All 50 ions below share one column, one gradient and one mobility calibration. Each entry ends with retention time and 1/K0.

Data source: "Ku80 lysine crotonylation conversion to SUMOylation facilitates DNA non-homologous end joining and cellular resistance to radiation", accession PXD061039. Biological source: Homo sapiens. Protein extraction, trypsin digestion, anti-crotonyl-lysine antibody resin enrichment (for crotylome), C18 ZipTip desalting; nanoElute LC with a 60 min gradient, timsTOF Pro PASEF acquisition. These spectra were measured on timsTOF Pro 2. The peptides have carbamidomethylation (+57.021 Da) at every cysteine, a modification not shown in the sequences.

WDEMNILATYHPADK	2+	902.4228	49.9	1.154
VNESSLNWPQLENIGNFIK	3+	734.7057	79.4	0.919
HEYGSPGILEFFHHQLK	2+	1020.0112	46.1	1.208
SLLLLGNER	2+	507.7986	38.2	0.885
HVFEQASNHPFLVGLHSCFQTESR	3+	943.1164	38.6	1.051
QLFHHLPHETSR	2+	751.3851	6.4	1.036
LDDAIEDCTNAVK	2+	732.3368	23.0	1.002
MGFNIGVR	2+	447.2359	32.6	0.787
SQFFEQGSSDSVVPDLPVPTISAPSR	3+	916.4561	76.0	1.036
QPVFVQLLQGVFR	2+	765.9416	85.0	1.021
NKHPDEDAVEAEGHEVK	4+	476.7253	5.9	0.826
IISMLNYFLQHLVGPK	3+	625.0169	85.0	0.863
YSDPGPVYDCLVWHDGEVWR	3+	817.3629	63.5	0.959
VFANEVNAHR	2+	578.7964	6.8	0.929
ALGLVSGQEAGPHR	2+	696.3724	13.6	1.006
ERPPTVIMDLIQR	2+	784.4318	53.3	1.062
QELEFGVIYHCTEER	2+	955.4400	39.6	1.199
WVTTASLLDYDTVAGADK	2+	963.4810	63.3	1.166
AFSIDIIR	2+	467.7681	49.0	0.851
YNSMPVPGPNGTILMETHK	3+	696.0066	42.6	0.895
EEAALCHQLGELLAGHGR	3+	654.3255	45.8	0.918
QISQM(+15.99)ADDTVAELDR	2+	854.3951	29.5	1.072
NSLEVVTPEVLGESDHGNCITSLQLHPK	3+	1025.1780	55.3	1.195
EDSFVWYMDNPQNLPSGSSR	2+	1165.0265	61.1	1.268
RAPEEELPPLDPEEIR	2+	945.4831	42.9	1.144
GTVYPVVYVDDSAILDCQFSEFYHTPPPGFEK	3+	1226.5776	80.6	1.142
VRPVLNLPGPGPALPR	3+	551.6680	45.1	0.800
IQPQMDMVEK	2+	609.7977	21.6	0.937
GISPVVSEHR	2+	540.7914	7.3	0.889
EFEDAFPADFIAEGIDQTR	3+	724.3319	79.4	0.996
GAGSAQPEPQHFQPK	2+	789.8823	7.0	1.051
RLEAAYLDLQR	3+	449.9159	28.0	0.780
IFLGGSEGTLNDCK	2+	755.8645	30.7	1.025
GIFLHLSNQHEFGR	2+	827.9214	30.4	1.108
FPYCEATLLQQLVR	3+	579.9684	75.8	0.845
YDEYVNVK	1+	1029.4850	13.8	1.154
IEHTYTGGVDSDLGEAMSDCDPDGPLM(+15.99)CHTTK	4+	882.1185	40.4	0.987
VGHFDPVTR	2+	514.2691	8.5	0.850
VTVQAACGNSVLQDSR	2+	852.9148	22.4	1.072
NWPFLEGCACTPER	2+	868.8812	51.5	1.060
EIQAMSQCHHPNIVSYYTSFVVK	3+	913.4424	53.8	1.014
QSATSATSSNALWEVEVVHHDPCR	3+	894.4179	34.9	1.060
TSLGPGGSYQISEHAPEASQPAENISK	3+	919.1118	30.8	1.008
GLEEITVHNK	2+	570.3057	10.5	0.916
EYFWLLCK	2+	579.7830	62.8	0.907
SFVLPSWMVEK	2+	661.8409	65.7	0.973
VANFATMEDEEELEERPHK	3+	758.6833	27.6	0.949
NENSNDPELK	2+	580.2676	1.5	0.877
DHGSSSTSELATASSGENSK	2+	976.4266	6.7	1.142
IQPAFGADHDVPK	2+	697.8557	17.1	1.046